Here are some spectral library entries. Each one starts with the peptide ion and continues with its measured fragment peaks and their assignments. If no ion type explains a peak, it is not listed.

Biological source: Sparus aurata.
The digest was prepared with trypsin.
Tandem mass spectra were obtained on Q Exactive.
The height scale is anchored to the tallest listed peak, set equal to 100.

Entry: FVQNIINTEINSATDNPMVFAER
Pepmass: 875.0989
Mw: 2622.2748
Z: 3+
mz: [202.082,216.098,219.149,228.134,229.100,231.096,243.108,328.169,356.193,375.200,425.216,455.261,489.243,522.267,574.334,585.302,602.327,621.334,752.373,849.426,963.470,1078.490,1161.524,1179.541,1250.586,1251.583,1337.615,1434.636,1451.658]
h: [13,14,32,27,10,9,21,8,10,44,11,10,20,77,13,15,44,32,20,100,58,39,11,53,13,17,13,19,25]
label: ["internal-NS","internal-NT","a2","internal-VQ","internal-PM","internal-TE","internal-QN","internal-PMV","internal-QNI","b3","y7++","internal-VQNI","b4","y4","a5","b5-NH3","b5","y5","y6","y7","y8","y9","y10-H2O","y10","y11","y11 isotope","y12","y13-NH3","y13"]
Conf.: secure, 99%

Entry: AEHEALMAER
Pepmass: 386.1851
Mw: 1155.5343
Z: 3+
mz: [84.045,86.097,102.055,104.053,110.071,112.087,158.092,173.092,175.119,201.087,249.098,267.108,287.134,304.161,320.135,338.145,358.172,375.198,439.192,449.178,467.188,506.239,510.229,520.212,538.225,651.309]
h: [15,100,12,44,39,4,6,7,44,8,4,9,6,10,10,15,5,78,5,6,22,45,5,4,38,13]
label: ["imm. E-H2O","imm. L/I","imm. E","imm. M","imm. H","imm. R-NH3","y1-NH3","a2","y1","b2","internal-EH-H2O","internal-EH","y2-NH3","y2","b3-H2O","b3","y3-NH3","y3","a4","b4-H2O","b4","y4","a5","b5-H2O","b5","b6"]
Conf.: secure, 99%

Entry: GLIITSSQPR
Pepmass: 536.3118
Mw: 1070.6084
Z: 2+
mz: [86.097,101.071,171.112,175.119,284.197,574.292,675.343,788.420]
h: [100,7,7,7,8,9,21,7]
label: ["imm. L/I","imm. Q","b2","y1","b3","y5","y6","y7"]
Conf.: secure, 99%